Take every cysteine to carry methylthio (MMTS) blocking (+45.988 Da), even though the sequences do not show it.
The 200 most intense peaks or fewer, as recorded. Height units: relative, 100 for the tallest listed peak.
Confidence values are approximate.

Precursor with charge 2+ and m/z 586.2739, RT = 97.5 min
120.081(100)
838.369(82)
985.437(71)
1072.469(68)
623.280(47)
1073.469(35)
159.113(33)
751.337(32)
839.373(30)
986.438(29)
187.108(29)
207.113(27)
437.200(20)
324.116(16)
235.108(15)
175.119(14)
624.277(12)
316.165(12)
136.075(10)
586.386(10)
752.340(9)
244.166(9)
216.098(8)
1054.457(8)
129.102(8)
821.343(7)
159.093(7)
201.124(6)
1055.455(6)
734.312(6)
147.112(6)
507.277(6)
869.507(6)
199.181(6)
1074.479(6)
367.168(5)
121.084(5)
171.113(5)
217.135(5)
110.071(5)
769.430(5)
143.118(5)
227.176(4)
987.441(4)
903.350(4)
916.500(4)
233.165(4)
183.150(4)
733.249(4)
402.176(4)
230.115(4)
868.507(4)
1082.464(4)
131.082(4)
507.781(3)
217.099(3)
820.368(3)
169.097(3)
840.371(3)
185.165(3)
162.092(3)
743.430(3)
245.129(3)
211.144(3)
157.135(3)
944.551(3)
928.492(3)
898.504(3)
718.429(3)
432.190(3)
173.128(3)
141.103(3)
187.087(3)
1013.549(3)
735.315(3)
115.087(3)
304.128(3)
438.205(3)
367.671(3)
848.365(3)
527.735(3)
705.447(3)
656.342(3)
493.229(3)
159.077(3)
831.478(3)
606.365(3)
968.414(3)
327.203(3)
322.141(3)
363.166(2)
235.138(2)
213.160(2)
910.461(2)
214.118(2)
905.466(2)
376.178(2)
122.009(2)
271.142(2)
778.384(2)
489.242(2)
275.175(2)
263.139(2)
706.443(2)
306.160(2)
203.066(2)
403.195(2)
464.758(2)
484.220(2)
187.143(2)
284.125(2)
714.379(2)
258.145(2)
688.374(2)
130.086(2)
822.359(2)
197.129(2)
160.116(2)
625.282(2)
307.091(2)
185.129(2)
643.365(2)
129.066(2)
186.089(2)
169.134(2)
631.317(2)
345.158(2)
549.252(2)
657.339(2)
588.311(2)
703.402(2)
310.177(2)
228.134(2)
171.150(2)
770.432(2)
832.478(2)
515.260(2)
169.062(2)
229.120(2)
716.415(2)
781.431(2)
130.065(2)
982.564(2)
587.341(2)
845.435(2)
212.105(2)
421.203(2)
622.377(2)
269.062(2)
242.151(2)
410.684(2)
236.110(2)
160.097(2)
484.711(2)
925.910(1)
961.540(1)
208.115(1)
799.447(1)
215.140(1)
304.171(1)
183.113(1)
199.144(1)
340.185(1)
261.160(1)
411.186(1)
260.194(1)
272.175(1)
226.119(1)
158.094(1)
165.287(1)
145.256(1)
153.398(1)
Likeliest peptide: VSFSQWLCR
P(correct): 99%
Molecular formula: C52H78N14O13S2
Theoretical neutral mass: 1170.5314 Da
Precursor error: +1.6 ppm
Bond coverage: 8 of 8
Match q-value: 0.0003
Peaks accounted for: 120.081: imm. F; 838.369: y6; 985.437: y7; 1072.469: y8; 623.280: y4; 1073.469: y8 13C; 159.113: a2; 751.337: y5; 839.373: y6 13C; 986.438: y7 13C; 187.108: b2; 207.113: internal SF-CO; 437.200: y3; 324.116: y2; 235.108: internal SF; 175.119: y1; 316.165: b3-H2O; 752.340: y5 13C; 216.098: internal SQ; 1054.457: y8-H2O; 821.343: y6-NH3; 159.093: imm. W; 1055.455: y8-H2O 13C; 734.312: y5-NH3; 1074.479: y8 13C2; 121.084: imm. F 13C; 987.441: y7 13C2; 402.176: internal SQW; 217.099: internal SF-H2O; 169.097: b2-H2O; 840.371: y6 13C2; 735.315: y5-NH3 13C; 304.128: internal SFS-H2O; 438.205: y3 13C; 527.735: y8-H2O^2; 968.414: y7-NH3; 322.141: internal SFS; 363.166: internal FSQ; 403.195: b4-H2O; 484.220: y7-H2O^2; 160.116: a2 13C; 307.091: y2-NH3; 345.158: internal FSQ-H2O; 515.260: internal SQWL; 421.203: b4; 410.684: y6-H2O^2; 236.110: internal SF 13C; 160.097: imm. W 13C; 484.711: y7-NH3^2; 208.115: internal SF-CO 13C; 411.186: y6-H2O^2 13C; 158.094: y1-NH3

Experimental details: organism=Rattus norvegicus. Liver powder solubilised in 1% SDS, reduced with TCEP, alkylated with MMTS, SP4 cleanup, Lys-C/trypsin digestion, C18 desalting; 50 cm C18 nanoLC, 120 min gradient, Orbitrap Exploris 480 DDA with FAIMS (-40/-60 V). Recorded for this sample: strain: BXH6 recombinant inbred; material: liver; genotype: Tuft1 nonsense mutant. The protein sample was treated with trypsin for digestion. MS/MS on Orbitrap Exploris 480, fragmentation by HCD.